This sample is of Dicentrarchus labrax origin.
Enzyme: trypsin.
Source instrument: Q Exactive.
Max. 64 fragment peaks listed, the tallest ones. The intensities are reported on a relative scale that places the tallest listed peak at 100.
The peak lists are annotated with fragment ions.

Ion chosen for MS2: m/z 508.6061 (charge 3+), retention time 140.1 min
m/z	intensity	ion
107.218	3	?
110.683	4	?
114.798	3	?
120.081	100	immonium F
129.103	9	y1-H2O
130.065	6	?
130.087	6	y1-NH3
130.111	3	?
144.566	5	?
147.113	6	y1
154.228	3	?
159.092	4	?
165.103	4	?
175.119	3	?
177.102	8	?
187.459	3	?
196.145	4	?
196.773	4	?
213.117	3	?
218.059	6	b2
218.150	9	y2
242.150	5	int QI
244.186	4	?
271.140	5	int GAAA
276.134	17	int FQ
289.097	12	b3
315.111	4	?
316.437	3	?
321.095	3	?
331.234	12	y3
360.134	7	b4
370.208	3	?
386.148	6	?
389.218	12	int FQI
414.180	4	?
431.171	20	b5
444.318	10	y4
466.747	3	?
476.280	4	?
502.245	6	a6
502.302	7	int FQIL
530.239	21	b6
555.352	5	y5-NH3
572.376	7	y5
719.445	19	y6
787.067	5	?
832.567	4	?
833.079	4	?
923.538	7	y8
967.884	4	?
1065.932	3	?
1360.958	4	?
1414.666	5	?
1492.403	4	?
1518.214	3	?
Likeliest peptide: C[Carbamidomethyl]GAAAVAGFFQILAK (confidence 99%)
PTMs: carbamidomethylation on C1 | Monoisotopic mass: 1522.7966 Da | Explained intensity: 70% | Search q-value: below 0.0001 | Measured neutral mass: 1522.796 Da | Order not fixed by the main ion series: C1-G2, G8-F9